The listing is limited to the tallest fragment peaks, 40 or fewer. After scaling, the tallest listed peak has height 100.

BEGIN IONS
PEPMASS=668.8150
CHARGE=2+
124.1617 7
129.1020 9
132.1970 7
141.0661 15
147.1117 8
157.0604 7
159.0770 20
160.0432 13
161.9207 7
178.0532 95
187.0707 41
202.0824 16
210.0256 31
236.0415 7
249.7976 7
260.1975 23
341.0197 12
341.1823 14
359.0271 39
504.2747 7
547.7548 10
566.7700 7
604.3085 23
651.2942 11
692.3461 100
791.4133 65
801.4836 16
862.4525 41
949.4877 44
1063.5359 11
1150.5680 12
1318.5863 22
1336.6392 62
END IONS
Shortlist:
#1 GESNSAVSTEDLK [99%]
Molecular formula: C53H89N15O25
Theoretical neutral mass: 1335.6154 Da
Share of listed intensity explained: 50%
Bonds covered: 9 of 12
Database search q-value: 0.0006
Protein match: La-related protein 4 (LARP4, Q71RC2)
Position in protein: 108-120
Measured neutral mass: 1335.615 Da
Residues the ladder does not order: G1-E2, S8-T9, E10-D11
What each peak is: 129.10 [y1-H2O]; 147.11 [y1]; 159.08 [a2]; 187.07 [b2]; 202.08 [SN internal]; 260.20 [y2]; 504.27 [y4]; 566.77 [y11-H2O^2+]; 692.35 [y6]; 791.41 [y7]; 862.45 [y8]; 949.49 [y9]; 1063.54 [y10]; 1150.57 [y11]

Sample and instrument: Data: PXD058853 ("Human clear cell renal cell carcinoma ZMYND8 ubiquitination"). In terms of species, the sample is from Homo sapiens. The study asks how the ubiquitin ligase adaptor SPOP modifies ZMYND8 in clear cell renal cell carcinoma and drives mTOR inhibitor resistance. For this dataset, tagged ZMYND8 was co-expressed with ubiquitin and SPOP in 293T cells and immunopurified (anti-HA or anti-Flag) to map ubiquitination sites. Conditions of this sample: strain: HEK293T; material: cell lysate immunoprecipitate; genotype: overexpression of tagged ZMYND8, ubiquitin and SPOP. Peptides were produced with trypsin as the protease. Acquisition was done on LTQ Orbitrap Elite. Note that fragments of known charge are reported as if singly charged.